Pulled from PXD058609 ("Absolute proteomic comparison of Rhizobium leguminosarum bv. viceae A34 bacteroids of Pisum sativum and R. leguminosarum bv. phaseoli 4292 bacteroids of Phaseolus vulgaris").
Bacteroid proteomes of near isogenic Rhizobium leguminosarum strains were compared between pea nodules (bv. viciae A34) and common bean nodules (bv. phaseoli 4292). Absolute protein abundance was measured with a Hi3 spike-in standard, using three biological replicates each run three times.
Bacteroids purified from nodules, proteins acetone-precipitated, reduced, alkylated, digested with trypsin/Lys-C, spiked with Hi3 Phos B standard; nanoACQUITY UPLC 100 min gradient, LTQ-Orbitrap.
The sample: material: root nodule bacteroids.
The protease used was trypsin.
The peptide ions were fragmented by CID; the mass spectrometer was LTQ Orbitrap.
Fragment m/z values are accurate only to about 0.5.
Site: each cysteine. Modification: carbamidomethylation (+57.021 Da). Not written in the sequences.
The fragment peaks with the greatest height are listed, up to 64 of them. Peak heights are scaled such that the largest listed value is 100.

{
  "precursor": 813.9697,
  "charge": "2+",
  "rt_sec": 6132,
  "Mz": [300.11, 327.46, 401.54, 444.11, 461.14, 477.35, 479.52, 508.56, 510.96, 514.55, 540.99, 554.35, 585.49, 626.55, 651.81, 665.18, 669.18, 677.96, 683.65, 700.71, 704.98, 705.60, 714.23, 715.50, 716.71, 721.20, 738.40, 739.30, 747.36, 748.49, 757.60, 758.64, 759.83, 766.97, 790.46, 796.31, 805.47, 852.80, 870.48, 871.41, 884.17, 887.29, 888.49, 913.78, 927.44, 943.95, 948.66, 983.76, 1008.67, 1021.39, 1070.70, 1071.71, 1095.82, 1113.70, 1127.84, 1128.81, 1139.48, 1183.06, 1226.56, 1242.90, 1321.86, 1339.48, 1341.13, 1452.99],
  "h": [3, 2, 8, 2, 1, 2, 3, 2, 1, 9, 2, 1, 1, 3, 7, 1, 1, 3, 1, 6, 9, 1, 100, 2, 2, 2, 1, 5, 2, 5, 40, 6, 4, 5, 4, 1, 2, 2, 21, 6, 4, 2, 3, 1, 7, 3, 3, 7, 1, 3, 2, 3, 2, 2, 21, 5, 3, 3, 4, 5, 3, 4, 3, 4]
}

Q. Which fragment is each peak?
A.
401.54: y3+ +LLR
514.55: y4+ +I
700.71: y5+ +W
983.76: y8+ +ILG
1127.84: y10+ +GS
1242.90: y11+ +D
714.23: y13++ +PS
927.44: b10+
1113.70: b11+ +W
1452.99: b14+ +ILL
704.98: y13-H2O++
626.55: b7-H2O+
1321.86: b13-H2O+
757.60: y6+ or b8+
870.48: b9+ or y7+
1128.81: y10+ isotope

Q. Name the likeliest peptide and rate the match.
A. ISPSDGSILGWILLR
Match confidence: confident

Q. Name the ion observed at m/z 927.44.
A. The peak at m/z 927.44 is b10+: the first 10 residues (ISPSDGSILG), charge 1+.

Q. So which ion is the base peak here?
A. The signal at m/z 714.23 is annotated y13++: the last 13 residues (PSDGSILGWILLR), charge 2+.